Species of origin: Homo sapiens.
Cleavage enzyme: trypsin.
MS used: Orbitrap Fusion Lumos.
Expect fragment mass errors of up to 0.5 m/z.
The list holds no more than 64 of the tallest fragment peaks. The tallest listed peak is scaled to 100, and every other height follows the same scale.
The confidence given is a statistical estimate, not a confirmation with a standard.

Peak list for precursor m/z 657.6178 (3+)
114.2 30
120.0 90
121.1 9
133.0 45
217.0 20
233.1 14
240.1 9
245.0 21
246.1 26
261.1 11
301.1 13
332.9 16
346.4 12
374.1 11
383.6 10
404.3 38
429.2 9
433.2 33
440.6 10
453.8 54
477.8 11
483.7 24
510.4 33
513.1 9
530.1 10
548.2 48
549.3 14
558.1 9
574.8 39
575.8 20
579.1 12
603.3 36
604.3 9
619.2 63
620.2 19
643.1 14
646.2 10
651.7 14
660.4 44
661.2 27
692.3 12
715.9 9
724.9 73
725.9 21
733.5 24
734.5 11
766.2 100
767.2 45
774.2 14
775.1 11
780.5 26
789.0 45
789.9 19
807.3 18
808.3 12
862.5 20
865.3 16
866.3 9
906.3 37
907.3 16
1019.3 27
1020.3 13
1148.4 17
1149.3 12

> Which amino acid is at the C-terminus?
R, arginine.

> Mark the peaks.
y4 = 433.2 | y6 = 619.2 | y7 = 766.2 | y7++ = 383.6 | y8 = 865.3 | y9++ = 513.1 | b2 = 245.0 | b3 = 374.1 | b7 = 774.2 | b11++ = 603.3 | b6-H2O = 643.1 | a2 = 217.0 | b5-H2O or y5-H2O = 530.1 | y5 or b5 = 548.2 | parent-H2O+++ = 651.7 | imm F = 120.0 | y6 iso1 = 620.2 | y7 iso1 = 767.2 | y8 iso1 = 866.3

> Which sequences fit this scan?
1. DEESSLLGDC[Carbamidomethyl]VFADSNGR | 0.99

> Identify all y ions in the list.
y4, y6, y7, y8 and y9.

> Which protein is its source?
Secretory phospholipase A2 receptor (PLA2R1, Q13018), residues 1200 to 1217.